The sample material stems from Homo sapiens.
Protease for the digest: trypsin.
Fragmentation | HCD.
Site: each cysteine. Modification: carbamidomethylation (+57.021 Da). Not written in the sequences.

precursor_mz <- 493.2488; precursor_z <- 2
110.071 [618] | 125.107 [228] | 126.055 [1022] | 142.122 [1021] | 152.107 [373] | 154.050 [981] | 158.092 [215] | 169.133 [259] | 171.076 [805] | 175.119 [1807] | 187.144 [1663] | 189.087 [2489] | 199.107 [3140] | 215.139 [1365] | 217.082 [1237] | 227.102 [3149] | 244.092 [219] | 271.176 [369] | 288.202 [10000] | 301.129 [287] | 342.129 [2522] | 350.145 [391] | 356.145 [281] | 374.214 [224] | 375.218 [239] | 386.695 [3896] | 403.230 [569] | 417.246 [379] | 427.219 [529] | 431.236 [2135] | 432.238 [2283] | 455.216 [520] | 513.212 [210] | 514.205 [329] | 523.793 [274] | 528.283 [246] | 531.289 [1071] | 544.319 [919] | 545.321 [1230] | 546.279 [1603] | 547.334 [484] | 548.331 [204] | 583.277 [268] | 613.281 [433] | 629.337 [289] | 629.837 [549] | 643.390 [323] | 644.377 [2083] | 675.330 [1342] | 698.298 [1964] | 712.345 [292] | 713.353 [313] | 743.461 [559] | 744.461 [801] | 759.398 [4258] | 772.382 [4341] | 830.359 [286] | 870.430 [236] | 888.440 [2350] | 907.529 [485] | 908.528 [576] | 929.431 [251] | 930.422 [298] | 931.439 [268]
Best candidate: PEDLQDLR (very strong)
Modifications: none | Elemental formula: C41H68N12O16 | From protein: Transferrin receptor protein 2 (TFR2, Q9UP52) | Residues: 253-260 | Organism: Homo sapiens | Order not fixed by the main ion series: none
Interpreted peaks: 288.202 -> y2, 759.398 -> y6, 227.102 -> b2, 199.107 -> a2, 342.129 -> b3, 888.440 -> y7, 644.377 -> y5, 698.298 -> b6, 175.119 -> y1, 531.289 -> y4, 403.230 -> y3, 427.219 -> a4, 455.216 -> b4, 271.176 -> y2-17, 583.277 -> b5, 870.430 -> y7-18, 244.092 -> QD internal, 158.092 -> y1-17